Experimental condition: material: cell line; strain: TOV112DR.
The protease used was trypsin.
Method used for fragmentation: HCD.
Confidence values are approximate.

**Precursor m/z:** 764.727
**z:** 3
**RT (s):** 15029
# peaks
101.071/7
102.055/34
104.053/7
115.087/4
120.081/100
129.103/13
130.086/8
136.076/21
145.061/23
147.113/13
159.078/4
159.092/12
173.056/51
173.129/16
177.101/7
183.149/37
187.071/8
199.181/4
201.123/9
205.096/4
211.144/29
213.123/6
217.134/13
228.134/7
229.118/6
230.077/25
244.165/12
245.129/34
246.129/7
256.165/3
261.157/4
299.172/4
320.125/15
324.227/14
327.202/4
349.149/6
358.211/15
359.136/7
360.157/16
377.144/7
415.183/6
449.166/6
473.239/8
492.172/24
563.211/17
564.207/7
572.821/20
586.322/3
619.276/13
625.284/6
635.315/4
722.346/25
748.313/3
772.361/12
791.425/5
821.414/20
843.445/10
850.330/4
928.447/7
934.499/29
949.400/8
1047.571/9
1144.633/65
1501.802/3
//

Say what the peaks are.
147.113 → y1 +K
244.165 → y2 +P
358.211 → y3 +N
635.315 → y5 +NY
722.346 → y6 +S
821.414 → y7 +V
934.499 → y8 +L
1144.633 → y10 +PI
572.821 → y10++
173.056 → b1 +[Carbamyl]-E
230.077 → b2 +G
377.144 → b3 +F
492.172 → b4 +D
563.211 → b5 +A
129.103 → y1-H2O
130.086 → y1-NH3
359.136 → b3-H2O
145.061 → a1
349.149 → a3
177.101 → int(GF-CO)
183.149 → int(IP-CO)
187.071 → int(DA)
201.123 → int(LD-CO)
205.096 → int(GF)
211.144 → int(IP)
217.134 → int(PF-CO)
229.118 → int(LD)
245.129 → int(PF)
320.125 → int(GFD)
324.227 → int(IPI)
360.157 → int(DPF)
415.183 → int(DALD)
473.239 → int(LDPF)
102.055 → immonium E
120.081 → immonium F
136.076 → immonium Y

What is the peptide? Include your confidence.
[Carbamyl]-EGFDALDPFIPILVSNYNPK (confident, 99%)